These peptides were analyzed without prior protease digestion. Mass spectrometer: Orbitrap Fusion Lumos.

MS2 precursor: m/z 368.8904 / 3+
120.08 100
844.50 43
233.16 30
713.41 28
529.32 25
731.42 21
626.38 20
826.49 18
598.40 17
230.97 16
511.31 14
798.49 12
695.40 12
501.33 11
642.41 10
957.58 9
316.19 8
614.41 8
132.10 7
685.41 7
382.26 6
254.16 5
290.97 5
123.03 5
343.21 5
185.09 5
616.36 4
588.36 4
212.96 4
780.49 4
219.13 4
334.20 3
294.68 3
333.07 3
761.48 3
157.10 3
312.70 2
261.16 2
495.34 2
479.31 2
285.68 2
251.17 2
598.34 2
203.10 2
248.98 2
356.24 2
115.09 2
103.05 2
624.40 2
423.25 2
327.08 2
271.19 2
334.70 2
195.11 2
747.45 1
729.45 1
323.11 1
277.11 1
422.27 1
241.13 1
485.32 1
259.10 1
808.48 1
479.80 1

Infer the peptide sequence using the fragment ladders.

Since the precursor at m/z 368.8904 has charge 3+, its neutral mass is 1103.649 Da.

y fragments, read from the C-terminus, starting with one water and one proton (19.018):
y1 132.10: +113.08 = L/I
y2 219.13: +87.03 = S
y3 316.19: +97.06 = P
y? 747.45: +431.26 = an unread stretch
y? 844.50: +97.05 = P
y? 957.58: +113.08 = L/I
Difference between MH+ and the last y ion: 147.08 = F

Starting from a proton (1.007), the b series reads from the N-terminus:
b2 261.16: +260.15 = tentatively F + L/I, order unknown
b? 642.41: +381.25 = an unread stretch

b 642.41 plus y 747.45 differs from the neutral mass plus two protons by 284.20 = tentatively K + R, order unknown
b 642.41 plus y 316.19 differs from the neutral mass plus two protons by 147.06 = F

Together the steps give FLP<gap 284.20>FPSL, with each open stretch written as its mass. L stands for leucine or isoleucine, which have the same mass.

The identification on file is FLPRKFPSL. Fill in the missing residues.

RK weighs 284.196, for the gap of 284.20.
Its calculated mass is 1103.649 Da, and the precursor gives 1103.649.

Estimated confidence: confident
Ions assigned: 120.08 = imm F, 132.10 = y1, 157.10 = int(PS-28), 185.09 = int(PS), 219.13 = y2, 233.16 = a2, 254.16 = int(PR), 261.16 = b2, 312.70 = b5-18^2, 316.19 = y3, 382.26 = int(PRK), 495.34 = int(LPRK), 529.32 = int(PRKF), 614.41 = a5, 624.40 = b5-18, 626.38 = int(PRKFP), 642.41 = b5, 713.41 = int(PRKFPS), 747.45 = y6, 826.49 = y7-18, 844.50 = y7, 957.58 = y8